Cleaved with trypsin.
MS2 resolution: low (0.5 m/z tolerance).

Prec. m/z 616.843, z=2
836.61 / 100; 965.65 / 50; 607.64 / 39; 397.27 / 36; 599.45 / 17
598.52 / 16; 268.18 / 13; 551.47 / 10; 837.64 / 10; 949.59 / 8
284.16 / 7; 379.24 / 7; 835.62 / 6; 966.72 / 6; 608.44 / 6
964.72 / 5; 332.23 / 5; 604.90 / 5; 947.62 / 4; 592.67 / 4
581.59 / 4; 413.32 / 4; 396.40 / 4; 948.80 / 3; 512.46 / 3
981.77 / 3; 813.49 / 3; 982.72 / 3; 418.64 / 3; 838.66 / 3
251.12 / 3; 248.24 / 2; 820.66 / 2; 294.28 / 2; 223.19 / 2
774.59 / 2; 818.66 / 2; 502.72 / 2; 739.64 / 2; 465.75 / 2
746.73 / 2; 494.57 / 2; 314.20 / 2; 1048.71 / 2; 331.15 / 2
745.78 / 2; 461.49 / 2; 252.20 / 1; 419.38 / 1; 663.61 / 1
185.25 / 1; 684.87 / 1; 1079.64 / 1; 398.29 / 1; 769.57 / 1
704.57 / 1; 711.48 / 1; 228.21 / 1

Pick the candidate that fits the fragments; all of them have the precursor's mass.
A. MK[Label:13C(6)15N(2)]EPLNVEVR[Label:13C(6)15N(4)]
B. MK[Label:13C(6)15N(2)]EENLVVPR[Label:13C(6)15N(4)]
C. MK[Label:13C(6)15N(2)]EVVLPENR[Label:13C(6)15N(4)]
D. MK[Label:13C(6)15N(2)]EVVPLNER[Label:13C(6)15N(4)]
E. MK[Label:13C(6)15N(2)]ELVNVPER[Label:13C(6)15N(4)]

MK[Label:13C(6)15N(2)]EPLNVEVR[Label:13C(6)15N(4)], option A.

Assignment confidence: 99%
Labelled peaks:
- 836.61: y7
- 965.65: y8
- 607.64: p-H2O^2+
- 397.27: b3
- 268.18: b2
- 551.47: y9^2+
- 837.64: y7 isotope
- 949.59: b8
- 284.16: y2
- 379.24: b3-H2O
- 966.72: y8 isotope
- 947.62: y8-H2O
- 413.32: y3
- 512.46: y4
- 251.12: b2-NH3
- 820.66: b7
- 818.66: y7-H2O
- 185.25: y1
- 398.29: b3 isotope